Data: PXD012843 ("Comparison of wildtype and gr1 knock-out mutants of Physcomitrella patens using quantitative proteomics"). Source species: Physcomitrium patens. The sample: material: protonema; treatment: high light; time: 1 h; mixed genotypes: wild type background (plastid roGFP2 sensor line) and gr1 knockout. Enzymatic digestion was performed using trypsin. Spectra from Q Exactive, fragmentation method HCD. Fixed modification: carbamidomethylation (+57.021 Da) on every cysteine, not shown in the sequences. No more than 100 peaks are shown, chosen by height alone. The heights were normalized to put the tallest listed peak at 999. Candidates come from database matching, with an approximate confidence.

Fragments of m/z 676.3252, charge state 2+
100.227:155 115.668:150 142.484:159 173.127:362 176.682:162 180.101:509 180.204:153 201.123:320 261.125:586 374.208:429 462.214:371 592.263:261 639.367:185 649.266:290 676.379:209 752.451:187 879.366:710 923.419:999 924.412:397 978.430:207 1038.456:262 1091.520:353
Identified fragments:
879.366,y8
261.125,b2
374.208,b3
1091.520,y10
649.266,y6
978.430,y9
639.367,b6-CH4SO
Plausible peptides:
#1 LM[+15.9949]LVTEGAEGCR (confidence 90%)
Modified residues: oxidation on M2
Monoisotopic mass: 1350.6272 Da
Mass error: +6.4 ppm
Matched intensity: 37%
Cleavages seen: 4 of 11
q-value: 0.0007
Precursor neutral mass: 1350.636 Da
Order not fixed by the main ion series: L1-M2, T5-E6, G7-R12